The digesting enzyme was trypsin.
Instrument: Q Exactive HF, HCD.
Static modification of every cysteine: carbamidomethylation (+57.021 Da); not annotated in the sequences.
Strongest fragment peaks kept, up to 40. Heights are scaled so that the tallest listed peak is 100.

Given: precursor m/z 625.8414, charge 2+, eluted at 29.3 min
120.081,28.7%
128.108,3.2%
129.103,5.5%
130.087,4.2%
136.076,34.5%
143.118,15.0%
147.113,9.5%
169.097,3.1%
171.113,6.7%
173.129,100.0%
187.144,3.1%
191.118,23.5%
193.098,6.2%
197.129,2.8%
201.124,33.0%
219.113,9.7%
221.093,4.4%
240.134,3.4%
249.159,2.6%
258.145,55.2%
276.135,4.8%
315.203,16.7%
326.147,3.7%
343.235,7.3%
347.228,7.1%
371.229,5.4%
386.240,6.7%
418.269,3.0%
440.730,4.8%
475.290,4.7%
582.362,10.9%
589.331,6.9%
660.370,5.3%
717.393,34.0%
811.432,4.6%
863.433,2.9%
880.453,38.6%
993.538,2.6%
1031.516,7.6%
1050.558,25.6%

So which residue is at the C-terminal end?
It is lysine (K).

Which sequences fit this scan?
{"SIGLYGANGATVK": "high, 99%"}

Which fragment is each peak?
- y1-H2O, 129.103
- y1-NH3, 130.087
- Imm-Y, 136.076
- IG-CO internal, 143.118
- y1, 147.113
- IG internal, 171.113
- a2, 173.129
- YG-CO internal, 193.098
- b2, 201.124
- YG internal, 221.093
- b3-H2O, 240.134
- b3, 258.145
- a4, 343.235
- y3, 347.228
- b4, 371.229
- y4, 418.269
- y9++, 440.730
- y5, 475.290
- y6, 589.331
- y7, 660.370
- y8, 717.393
- y9-NH3, 863.433
- y9, 880.453
- y10, 993.538
- y11, 1050.558

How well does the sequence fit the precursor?
The error is +1.3 ppm relative to the theoretical m/z of 625.8406.

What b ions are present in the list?
b2, b3 and b4.